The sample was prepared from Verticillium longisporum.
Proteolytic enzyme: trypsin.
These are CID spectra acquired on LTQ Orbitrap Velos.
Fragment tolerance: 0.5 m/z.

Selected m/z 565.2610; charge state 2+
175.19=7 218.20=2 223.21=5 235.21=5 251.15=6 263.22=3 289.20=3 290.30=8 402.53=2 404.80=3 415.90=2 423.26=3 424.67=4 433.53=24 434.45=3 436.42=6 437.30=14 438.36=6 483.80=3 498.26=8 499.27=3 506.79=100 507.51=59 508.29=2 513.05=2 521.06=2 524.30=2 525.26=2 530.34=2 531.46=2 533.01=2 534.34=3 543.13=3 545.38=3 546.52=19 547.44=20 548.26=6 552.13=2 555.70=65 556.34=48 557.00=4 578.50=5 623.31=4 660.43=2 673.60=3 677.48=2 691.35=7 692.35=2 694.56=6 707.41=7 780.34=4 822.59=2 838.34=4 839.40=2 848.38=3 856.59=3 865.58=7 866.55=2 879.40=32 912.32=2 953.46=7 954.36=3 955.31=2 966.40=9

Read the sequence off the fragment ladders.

Converting the precursor at m/z 565.2610 (2+) to neutral mass gives 1128.507 Da.

The y-ion series, read from the C-terminus, with a start of 19.018 (water plus a proton):
y2 218.20: +199.18 = a gap that could be A + K/Q
y3 289.20: +71.00 = A
y4 436.42: +147.22 = F
y5 507.51: +71.09 = A
y6 578.50: +70.99 = A
y7 707.41: +128.91 = E
y8 822.59: +115.18 = D
y9 879.40: +56.81 = G
y10 966.40: +87.00 = S
Last y ion to MH+: 163.11 = Y

The b-ion series, read from the N-terminus, with a start of 1.007 (one proton):
b2 251.15: +250.14 = a gap that could be H + L/I, or S + Y
b4 423.26: +172.11 = a gap that could be A + T, or D + G
b6 623.31: +200.05 = a gap that could be A + E, or L/I + S, or T + V
b7 694.56: +71.25 = A
b9 912.32: +217.76 = a gap that could be A + F, or A + M(+15.99), or M + S
What is left from the last b ion to MH+ less water: 199.18 = a gap that could be A + K/Q

These singly charged ions give only part of the sequence: YSGDEAAFA[gap 199.18].

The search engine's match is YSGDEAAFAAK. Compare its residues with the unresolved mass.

AK accounts for the 199.18 gap (calc. 199.132).
Whole peptide: calculated 1128.509 Da, measured 1128.507.

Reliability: 99%
Peak identities: y(5) 507.51, prec-H2O²⁺ 556.34, y(9) 879.40, y(10) 966.40, b(3)-H2O 290.30, y(7) 707.41, b(2) 251.15, b(7) 694.56, y(4) 436.42, y(6) 578.50, a(2) 223.21, b(6) 623.31, b(4) 423.26, y(3) 289.20, b(5)-H2O 534.34, y(8) 822.59, y(2) 218.20, b(9) 912.32